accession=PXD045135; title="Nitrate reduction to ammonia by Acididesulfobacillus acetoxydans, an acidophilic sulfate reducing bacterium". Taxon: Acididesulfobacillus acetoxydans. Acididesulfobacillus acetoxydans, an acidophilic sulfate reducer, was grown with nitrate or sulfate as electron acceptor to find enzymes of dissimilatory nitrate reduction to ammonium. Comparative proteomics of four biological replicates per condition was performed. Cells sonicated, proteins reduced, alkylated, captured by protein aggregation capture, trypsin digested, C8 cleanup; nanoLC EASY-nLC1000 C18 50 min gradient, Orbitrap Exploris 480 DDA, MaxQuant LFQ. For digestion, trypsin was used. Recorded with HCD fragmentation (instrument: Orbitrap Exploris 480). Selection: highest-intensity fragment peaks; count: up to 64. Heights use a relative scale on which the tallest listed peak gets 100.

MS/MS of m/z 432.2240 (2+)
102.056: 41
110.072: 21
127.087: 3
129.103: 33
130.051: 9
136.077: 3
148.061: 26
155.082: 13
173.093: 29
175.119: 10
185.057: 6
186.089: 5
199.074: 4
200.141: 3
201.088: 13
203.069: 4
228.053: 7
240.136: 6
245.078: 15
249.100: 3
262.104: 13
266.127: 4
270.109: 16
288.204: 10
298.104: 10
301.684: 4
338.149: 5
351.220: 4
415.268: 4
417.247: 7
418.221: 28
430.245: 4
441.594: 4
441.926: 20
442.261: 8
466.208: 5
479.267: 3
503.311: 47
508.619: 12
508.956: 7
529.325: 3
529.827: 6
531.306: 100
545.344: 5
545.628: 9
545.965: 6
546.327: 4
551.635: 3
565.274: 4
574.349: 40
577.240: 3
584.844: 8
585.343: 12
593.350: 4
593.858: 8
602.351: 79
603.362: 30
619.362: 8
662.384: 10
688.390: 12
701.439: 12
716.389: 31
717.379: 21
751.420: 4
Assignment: RFGGLANE
Certainty: 0.98
Modified residues: none
Error: +4.3 ppm
Intensity explained: 36%
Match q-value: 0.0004
Measured neutral mass: 862.433 Da
Order not fixed by the main ion series: R1-G4
Assignments: 531.306: b5, 503.311: a5, 102.056: E immonium, 716.389: b7, 418.221: b4, 148.061: y1, 245.078: y2-NH3, 262.104: y2, 688.390: a7, 130.051: y1-H2O